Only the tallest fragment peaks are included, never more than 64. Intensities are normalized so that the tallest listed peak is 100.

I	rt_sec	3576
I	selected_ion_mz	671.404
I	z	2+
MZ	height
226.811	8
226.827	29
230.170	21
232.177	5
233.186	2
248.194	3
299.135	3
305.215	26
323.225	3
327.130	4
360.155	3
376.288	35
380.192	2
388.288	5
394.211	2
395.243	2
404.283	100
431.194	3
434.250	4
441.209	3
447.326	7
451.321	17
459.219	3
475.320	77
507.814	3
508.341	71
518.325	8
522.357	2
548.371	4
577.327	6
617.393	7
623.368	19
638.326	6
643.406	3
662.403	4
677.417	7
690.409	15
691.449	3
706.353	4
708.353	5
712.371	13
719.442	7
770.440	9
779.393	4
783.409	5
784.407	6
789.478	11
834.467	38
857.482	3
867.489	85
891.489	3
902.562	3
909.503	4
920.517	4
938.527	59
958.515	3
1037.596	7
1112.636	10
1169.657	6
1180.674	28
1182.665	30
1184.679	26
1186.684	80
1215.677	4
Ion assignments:
305.215,cleaved tag
360.155,internal PFD
376.288,a1
404.283,b1
431.194,internal APFD
434.250,y5++
447.326,a2
451.321,y1
475.320,b2
508.341,y2
623.368,y3
662.403,precursor-H2O++
691.449,a4
719.442,b4
770.440,y4
834.467,b5
867.489,y5
891.489,b6
920.517,y6-H2O
938.527,y6
Peptide matches:
1) (+304.21)-VAPFDGK(+304.21) - secure, 99%
Chemical formula: C50[13C]14H102N10[15N]4O16; Matched intensity: 58%; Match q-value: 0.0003; Neutral mass: 1340.793 Da

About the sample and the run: Proteins were cut into peptides with trypsin. Acquisition instrument: Orbitrap Fusion Lumos.